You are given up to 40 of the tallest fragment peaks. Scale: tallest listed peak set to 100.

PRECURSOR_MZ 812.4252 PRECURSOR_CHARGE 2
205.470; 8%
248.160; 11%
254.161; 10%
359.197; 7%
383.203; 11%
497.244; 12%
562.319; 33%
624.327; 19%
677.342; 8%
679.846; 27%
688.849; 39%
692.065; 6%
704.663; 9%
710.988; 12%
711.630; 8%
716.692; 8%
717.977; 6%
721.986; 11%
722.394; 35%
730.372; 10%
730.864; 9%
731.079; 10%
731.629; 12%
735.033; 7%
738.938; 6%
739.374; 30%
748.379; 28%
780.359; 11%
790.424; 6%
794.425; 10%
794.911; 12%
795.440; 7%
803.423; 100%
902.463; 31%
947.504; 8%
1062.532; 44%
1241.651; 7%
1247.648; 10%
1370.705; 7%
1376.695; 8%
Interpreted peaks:
y2: 248.160
b2: 254.161
y3-18: 359.197
b3: 383.203
b4: 497.244
y5: 562.319
b11^2+: 624.327
y6: 677.342
b12-18^2+: 679.846
b12^2+: 688.849
b6: 722.394
b13-18^2+: 730.372
b13-17^2+: 730.864
b13^2+: 739.374
prec-18^2+: 803.423
y8: 902.463
b8: 947.504
b9: 1062.532
y11: 1241.651
b11: 1247.648
b12: 1376.695
Peptide call: RPENPKPQDGKETK
Conf.: firm
Calculated monoisotopic mass: 1622.8376 Da | Precursor mass error: -1.1 ppm | Matched intensity: 72% | Cleavages seen: 9 of 13 | Protein: Y-box-binding protein 1 (YBX1, P67809) | Position in protein: 291-304 | Neutral mass: 1622.836 Da

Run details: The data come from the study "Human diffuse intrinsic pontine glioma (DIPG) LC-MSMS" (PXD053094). The biological material was derived from Homo sapiens. The sample: material: anti-Flag immunoprecipitate from whole-cell lysate; extract: Flag affinity pull-down, SDS-PAGE gel bands. Protein cleavage by trypsin. The instrument in this experiment was Q Exactive HF; ions were fragmented by HCD.